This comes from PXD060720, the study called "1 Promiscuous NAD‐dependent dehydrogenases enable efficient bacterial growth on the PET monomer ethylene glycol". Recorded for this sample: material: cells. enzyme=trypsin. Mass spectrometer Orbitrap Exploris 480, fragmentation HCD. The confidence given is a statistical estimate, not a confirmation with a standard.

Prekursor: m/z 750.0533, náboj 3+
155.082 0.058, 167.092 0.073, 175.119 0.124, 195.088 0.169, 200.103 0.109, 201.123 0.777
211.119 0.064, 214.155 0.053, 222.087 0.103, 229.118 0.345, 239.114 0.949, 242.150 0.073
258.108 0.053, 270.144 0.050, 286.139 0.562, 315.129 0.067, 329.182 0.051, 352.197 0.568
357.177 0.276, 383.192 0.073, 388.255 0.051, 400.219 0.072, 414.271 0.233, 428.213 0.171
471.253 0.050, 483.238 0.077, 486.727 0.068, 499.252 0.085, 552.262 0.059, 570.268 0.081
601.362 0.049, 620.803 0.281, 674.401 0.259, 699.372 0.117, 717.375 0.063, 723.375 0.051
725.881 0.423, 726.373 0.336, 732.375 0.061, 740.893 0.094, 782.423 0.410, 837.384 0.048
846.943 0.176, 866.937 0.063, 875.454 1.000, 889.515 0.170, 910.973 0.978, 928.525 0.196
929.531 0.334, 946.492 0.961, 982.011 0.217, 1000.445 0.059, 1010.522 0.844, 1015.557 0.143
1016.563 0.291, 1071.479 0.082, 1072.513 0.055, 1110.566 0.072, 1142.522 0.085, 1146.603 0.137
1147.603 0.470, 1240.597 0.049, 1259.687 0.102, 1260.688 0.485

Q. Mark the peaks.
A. 175.119 y1; 200.103 internal-GAA; 201.123 a2; 229.118 b2; 242.150 internal-LGA; 258.108 internal-AGE; 286.139 b3; 329.182 a4; 357.177 b4; 400.219 a5; 428.213 b5; 471.253 a6; 499.252 b6; 674.401 y5; 725.881 y12^2+; 782.423 y13^2+; 846.943 y14^2+; 866.937 y15-NH3^2+; 875.454 y15^2+; 910.973 y16^2+; 946.492 y17^2+; 982.011 y18^2+; 1010.522 y19^2+; 1110.566 y9

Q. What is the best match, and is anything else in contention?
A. DLGAAAGELPSRPSHDWTVLR
How sure: secure, 99%
Not ruled out: none close

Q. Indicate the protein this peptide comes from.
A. Zinc metalloprotease (Pden_3998, A1B970), residues 178 to 198.

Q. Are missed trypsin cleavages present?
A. Missed cleavages: none.